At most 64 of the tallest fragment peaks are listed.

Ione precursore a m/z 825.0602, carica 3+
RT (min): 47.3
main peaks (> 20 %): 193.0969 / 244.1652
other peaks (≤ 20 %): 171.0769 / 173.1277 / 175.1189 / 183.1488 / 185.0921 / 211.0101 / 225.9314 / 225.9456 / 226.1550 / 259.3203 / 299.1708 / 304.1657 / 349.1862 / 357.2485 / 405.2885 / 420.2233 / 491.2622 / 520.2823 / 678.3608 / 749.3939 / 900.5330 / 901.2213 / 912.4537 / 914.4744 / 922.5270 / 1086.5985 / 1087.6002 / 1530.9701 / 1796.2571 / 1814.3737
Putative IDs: {"(cam)-YKAAFTEC(cam)C(cam)QAADKAAC(cam)LLPK": "35%"}
Fragment annotation: 244.1652: y2, 357.2485: y3, 900.5330: y8, 1086.5985: y10, 349.1862: b2, 420.2233: b3, 491.2622: b4, 226.1550: y2-H2O, 193.0969: a1, 1087.6002: y10 M+1

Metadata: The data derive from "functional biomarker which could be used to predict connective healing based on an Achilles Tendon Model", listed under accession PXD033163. Organism: Homo sapiens. Tendon biopsies from patients with acute Achilles tendon rupture taken during surgical repair were profiled by label-free proteomics to find proteins prognostic of good versus poor 1-year patient-reported and functional outcome. The candidate eEF2 was then studied by gene silencing in fibroblasts. enzyme=trypsin. These are HCD spectra.